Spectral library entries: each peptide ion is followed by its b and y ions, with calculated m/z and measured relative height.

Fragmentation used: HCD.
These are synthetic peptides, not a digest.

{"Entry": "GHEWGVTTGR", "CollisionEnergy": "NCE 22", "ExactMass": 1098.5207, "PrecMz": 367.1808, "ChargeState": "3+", "mz": [434.236, 567.231, 333.188, 666.299, 217.622, 232.140, 195.088, 324.130, 510.210, 384.177, 175.119, 167.098, 333.653, 284.119, 533.304, 267.156, 767.347, 590.326], "intensity": [1000, 694, 405, 232, 177, 168, 94, 72, 44, 40, 36, 33, 30, 29, 23, 12, 8, 8], "assignment": ["y4", "b5", "y3", "b6", "y4^2", "y2", "b2", "b3", "b4", "b7^2", "y1", "y3^2", "b6^2", "b5^2", "y5", "y5^2", "b7", "y6"]}

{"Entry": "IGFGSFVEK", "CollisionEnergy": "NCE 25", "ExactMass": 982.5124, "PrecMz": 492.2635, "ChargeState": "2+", "mz": [870.436, 813.414, 666.346, 407.211, 171.113, 609.324, 318.181, 276.155, 147.113, 522.292, 375.224, 435.721, 837.414, 708.372, 462.235], "intensity": [1000, 503, 363, 279, 274, 58, 48, 36, 31, 27, 20, 12, 11, 6, 2], "assignment": ["y8", "y7", "y6", "y7^2", "b2", "y5", "b3", "y2", "y1", "y4", "y3", "y8^2", "b8", "b7", "b5"]}

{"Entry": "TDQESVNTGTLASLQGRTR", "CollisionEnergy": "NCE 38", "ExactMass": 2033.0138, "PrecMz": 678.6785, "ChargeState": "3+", "mz": [780.926, 687.876, 845.448, 737.410, 580.331, 217.082, 630.855, 175.119, 345.140, 909.477, 817.464, 501.296, 276.167, 444.754, 888.501, 1001.585, 551.820, 1159.654, 617.348, 409.236, 489.289, 474.183, 966.990, 730.432, 1260.702], "intensity": [1000, 761, 520, 311, 308, 308, 286, 196, 187, 161, 78, 78, 64, 57, 57, 48, 46, 46, 45, 41, 39, 38, 25, 21, 17], "assignment": ["y15^2", "y13^2", "y16^2", "y14^2", "y11^2", "b2", "y12^2", "y1", "b3", "y17^2", "y7", "y9^2", "y2", "y8^2", "y8", "y9", "y10^2", "y11", "y5", "y7^2", "y4", "b4", "y18^2", "y6", "y12"]}

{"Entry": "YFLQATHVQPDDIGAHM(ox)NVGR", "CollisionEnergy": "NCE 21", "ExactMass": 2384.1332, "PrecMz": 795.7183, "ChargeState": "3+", "mz": [485.748, 649.301, 831.394, 881.918, 917.437, 311.139, 543.261, 713.331, 857.405, 1038.008, 1088.552, 729.346, 708.333, 981.466, 429.206, 762.865, 1415.659, 861.425, 970.952, 764.875, 365.177, 623.319, 960.494, 592.287, 424.223, 793.386, 552.282, 175.119, 897.434, 1297.595, 232.140, 724.366, 800.383, 544.780, 1300.632, 828.904, 400.695, 445.252], "intensity": [1000, 662, 599, 477, 452, 430, 428, 316, 294, 291, 291, 273, 247, 246, 237, 235, 205, 189, 188, 169, 164, 159, 144, 143, 141, 139, 139, 138, 115, 102, 100, 97, 95, 94, 83, 83, 75, 62], "assignment": ["y9^2", "y12^2", "y15^2", "y16^2", "y17^2", "b2", "y10^2", "y13^2", "y8", "y19^2", "b9", "y6", "b12^2", "y18^2", "y8^2", "y14^2", "b12", "b7", "b17^2", "b13^2", "y6^2", "b5", "b8", "y5", "b3", "b14^2", "b4", "y1", "b16^2", "y12", "y2", "b6", "y7", "b9^2", "b11", "b15^2", "y7^2", "y4"]}

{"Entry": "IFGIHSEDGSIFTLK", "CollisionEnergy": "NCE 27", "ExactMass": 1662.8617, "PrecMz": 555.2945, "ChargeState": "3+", "mz": [775.896, 702.362, 617.309, 1096.552, 261.160, 508.313, 765.451, 1009.520, 361.245, 880.477, 147.113, 1043.479, 673.851, 260.197, 708.429, 621.397, 318.181, 284.666, 956.447, 784.399, 1233.611, 1404.679, 522.243], "intensity": [1000, 801, 253, 97, 89, 57, 52, 40, 37, 34, 31, 31, 26, 26, 19, 17, 11, 8, 7, 7, 6, 6, 5], "assignment": ["y14^2", "y13^2", "y11^2", "y10", "b2", "y4", "y7", "y9", "y3", "y8", "y1", "b10", "y12^2", "y2", "y6", "y5", "b3", "b5^2", "b9", "b7", "y11", "b13", "b10^2"]}

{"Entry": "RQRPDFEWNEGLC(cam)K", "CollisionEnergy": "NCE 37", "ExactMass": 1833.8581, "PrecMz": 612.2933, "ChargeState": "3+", "mz": [708.326, 327.178, 307.143, 615.294, 147.113, 465.233, 679.815, 558.273, 764.868, 653.348, 477.249, 441.268, 606.292, 720.334, 420.228, 285.167, 221.138, 1182.525, 400.712, 1415.645], "intensity": [1000, 516, 441, 354, 279, 246, 239, 135, 130, 101, 68, 53, 51, 49, 32, 27, 23, 23, 23, 23], "assignment": ["b11^2", "b5^2", "y2", "b9^2", "y1", "b7^2", "b10^2", "b8^2", "b12^2", "b5", "y4", "b3", "y5", "y6", "y3", "b2", "b3^2", "y9", "b6^2", "b11"]}

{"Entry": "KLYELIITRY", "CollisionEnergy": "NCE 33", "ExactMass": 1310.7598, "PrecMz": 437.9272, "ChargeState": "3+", "mz": [552.314, 439.230, 647.376, 665.398, 534.292, 760.460, 182.081, 405.250, 338.182, 242.186, 778.482, 276.661], "intensity": [1000, 537, 314, 201, 197, 72, 67, 50, 48, 30, 24, 20], "assignment": ["y4", "y3", "b5", "y5", "b4", "b6", "y1", "b3", "y2", "b2", "y6", "y4^2"]}

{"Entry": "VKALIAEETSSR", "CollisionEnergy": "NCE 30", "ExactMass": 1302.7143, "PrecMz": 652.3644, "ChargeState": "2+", "mz": [1076.558, 779.353, 892.437, 1005.521, 602.830, 228.171, 708.316, 299.208, 175.119, 262.151, 412.292, 579.273, 450.231, 525.376, 596.413], "intensity": [1000, 789, 637, 441, 238, 225, 197, 139, 112, 102, 99, 93, 89, 85, 38], "assignment": ["y10", "y7", "y8", "y9", "y11^2", "b2", "y6", "b3", "y1", "y2", "b4", "y5", "y4", "b5", "b6"]}

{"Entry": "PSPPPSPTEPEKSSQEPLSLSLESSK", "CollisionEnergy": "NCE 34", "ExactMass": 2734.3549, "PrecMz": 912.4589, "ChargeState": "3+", "mz": [1060.589, 185.092, 850.452, 650.336, 321.177, 282.145, 379.198, 450.219, 563.304, 763.420, 1189.631, 1227.616, 1179.090, 1491.754, 923.476, 530.798, 1087.037, 1087.047, 1404.722, 147.113, 234.145, 810.428, 1276.142, 890.425], "intensity": [1000, 663, 445, 443, 393, 375, 258, 257, 232, 228, 198, 184, 160, 154, 154, 151, 149, 149, 129, 128, 127, 106, 92, 70], "assignment": ["y10", "b2", "y8", "y6", "y3", "b3", "b4", "y4", "y5", "y7", "y11", "y23^2", "y22^2", "y14", "y17^2", "y10^2", "b21^2", "y20^2", "y13", "y1", "y2", "y15^2", "y24^2", "b9"]}

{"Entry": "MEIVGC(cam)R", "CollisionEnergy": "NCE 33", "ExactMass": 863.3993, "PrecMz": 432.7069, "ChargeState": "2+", "mz": [604.324, 491.239, 261.090, 392.171, 733.366, 175.119, 374.174, 335.150, 246.123], "intensity": [1000, 705, 684, 489, 439, 125, 69, 26, 9], "assignment": ["y5", "y4", "b2", "y3", "y6", "y1", "b3", "y2", "y4^2"]}

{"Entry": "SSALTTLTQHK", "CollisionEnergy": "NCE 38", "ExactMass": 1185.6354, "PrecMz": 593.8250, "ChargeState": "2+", "mz": [284.172, 828.457, 246.108, 727.410, 513.278, 147.113, 626.362, 175.071, 941.541, 412.230, 1012.579, 359.193, 414.732, 775.420], "intensity": [1000, 964, 669, 630, 527, 518, 344, 333, 264, 165, 135, 126, 79, 64], "assignment": ["y2", "y7", "b3", "y6", "y4", "y1", "y5", "b2", "y8", "y3", "y9", "b4", "y7^2", "b8"]}

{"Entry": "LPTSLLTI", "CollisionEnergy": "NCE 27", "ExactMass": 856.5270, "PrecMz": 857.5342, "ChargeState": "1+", "mz": [512.308, 625.392, 399.224, 726.440, 744.450, 312.192, 211.144, 233.150, 346.234, 546.350, 647.397], "intensity": [1000, 747, 465, 314, 142, 91, 88, 54, 26, 16, 12], "assignment": ["b5", "b6", "b4", "b7", "y7", "b3", "b2", "y2", "y3", "y5", "y6"]}